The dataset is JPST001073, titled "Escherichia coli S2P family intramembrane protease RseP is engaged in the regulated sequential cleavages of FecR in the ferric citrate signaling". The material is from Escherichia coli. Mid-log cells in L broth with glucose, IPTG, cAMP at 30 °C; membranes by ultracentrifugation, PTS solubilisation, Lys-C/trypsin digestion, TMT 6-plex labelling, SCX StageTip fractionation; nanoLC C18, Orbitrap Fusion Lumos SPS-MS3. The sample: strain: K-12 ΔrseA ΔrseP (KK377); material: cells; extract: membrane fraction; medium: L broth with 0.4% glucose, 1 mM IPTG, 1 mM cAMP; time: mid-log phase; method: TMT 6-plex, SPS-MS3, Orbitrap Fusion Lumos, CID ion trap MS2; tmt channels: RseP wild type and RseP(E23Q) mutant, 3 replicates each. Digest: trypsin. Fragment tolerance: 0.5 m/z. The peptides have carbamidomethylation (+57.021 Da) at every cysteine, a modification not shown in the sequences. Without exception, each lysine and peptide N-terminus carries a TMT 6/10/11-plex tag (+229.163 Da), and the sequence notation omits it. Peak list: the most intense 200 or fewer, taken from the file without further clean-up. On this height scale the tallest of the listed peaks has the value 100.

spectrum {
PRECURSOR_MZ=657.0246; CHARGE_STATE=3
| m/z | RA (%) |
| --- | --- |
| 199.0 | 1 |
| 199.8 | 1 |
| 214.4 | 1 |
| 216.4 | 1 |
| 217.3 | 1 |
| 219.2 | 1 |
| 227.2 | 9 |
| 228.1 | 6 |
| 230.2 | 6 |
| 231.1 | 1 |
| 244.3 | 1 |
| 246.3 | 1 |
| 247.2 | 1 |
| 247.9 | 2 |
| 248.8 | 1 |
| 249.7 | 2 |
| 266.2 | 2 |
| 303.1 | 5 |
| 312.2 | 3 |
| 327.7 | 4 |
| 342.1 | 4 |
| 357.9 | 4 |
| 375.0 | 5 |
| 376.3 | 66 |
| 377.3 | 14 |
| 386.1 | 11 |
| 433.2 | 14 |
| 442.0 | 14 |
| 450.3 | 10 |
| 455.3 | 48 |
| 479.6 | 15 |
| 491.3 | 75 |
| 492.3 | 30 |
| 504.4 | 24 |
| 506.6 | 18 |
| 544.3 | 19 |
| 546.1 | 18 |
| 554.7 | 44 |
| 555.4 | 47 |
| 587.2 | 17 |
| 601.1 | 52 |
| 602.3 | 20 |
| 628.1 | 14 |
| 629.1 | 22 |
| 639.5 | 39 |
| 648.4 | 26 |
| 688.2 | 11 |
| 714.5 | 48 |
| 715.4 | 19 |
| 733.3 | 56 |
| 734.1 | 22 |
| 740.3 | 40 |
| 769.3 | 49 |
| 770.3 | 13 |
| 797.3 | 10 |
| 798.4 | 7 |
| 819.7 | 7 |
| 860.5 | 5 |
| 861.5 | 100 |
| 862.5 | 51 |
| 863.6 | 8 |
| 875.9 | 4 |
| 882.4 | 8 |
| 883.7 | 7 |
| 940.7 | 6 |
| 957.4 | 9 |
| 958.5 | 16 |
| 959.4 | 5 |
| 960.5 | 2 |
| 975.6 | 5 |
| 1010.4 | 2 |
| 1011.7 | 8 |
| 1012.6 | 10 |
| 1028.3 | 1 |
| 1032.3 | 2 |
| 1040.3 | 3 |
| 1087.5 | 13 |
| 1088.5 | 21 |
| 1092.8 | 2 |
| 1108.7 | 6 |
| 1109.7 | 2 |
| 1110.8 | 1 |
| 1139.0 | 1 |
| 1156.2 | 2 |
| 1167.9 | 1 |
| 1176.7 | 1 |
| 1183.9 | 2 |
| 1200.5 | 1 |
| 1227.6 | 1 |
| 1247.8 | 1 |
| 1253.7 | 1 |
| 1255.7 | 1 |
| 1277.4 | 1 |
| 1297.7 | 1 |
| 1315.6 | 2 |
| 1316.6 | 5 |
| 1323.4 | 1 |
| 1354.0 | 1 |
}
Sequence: EQ(+0.98)IIFPEIDYDK
Reliability: highly likely
Mods: deamidation on Q2
Molecular formula: C86[13C]8H143N15[15N]2O28
Matched intensity: 57%
Bond coverage: 8 of 11
Observed mass: 1968.052 Da
Stretches of unproven order: E1-I4
Marked peaks: 861.5 = b5, 491.3 = y2, 376.3 = y1, 601.1 = b8++, 862.5 = b5 13C, 769.3 = y4, 714.5 = b4, 554.7 = y7++, 740.3 = b10++, 492.3 = y2 13C, 544.3 = b7++, 715.4 = b4 13C, 506.6 = y6++, 958.5 = b6, 479.6 = b6++, 377.3 = y1 13C, 442.0 = y5++, 628.1 = y8++, 1087.5 = b7, 770.3 = y4 13C, 797.3 = b11++ or y11-H2O++, 1011.7 = y6, 882.4 = y5, 1108.7 = y7, 959.4 = b6 13C, 327.7 = y3++, 1315.6 = b9, 1109.7 = y7 13C